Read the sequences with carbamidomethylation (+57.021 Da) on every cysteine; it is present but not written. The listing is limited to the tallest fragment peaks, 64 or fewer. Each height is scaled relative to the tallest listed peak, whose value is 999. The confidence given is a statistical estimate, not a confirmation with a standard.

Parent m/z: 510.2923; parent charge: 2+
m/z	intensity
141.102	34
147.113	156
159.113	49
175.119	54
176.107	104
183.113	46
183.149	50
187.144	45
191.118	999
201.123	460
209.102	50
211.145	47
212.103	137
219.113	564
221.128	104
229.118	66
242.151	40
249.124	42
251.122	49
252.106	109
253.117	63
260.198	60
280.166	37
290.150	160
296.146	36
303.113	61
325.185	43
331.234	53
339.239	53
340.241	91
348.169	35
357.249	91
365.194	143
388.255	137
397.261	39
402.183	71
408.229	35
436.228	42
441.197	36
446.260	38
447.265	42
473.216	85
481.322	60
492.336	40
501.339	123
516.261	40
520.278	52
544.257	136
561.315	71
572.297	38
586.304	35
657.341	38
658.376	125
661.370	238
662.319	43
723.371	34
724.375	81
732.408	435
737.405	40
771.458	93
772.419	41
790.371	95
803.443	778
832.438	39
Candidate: FTITEAPIK
Confidence: 90%
Other contenders: -
PTMs: none | Formula: C48H78N10O14 | Calculated monoisotopic mass: 1018.5699 Da | Error: +0.1 ppm | Intensity explained: 10% | Protein: Complement component C9 (C9, Q62930) | Organism: Rattus norvegicus | Observed mass: 1018.570 Da | Order taken from the database: F1-T2, T4-A6
Peaks accounted for: 147.113 y1; 221.128 a2; 249.124 b2; 260.198 y2; 339.239 y3-H2O; 357.249 y3; 658.376 y6; 771.458 y7

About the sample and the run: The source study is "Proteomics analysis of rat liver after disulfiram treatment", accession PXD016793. Material from Rattus norvegicus was analysed. The sample: strain: Sprague-Dawley; material: liver; treatment: none (standard diet alone); dose: 0 mg/kg body weight; medium: standard diet; time: 12 weeks. The proteins were cleaved with trypsin. These are HCD spectra acquired on Q Exactive.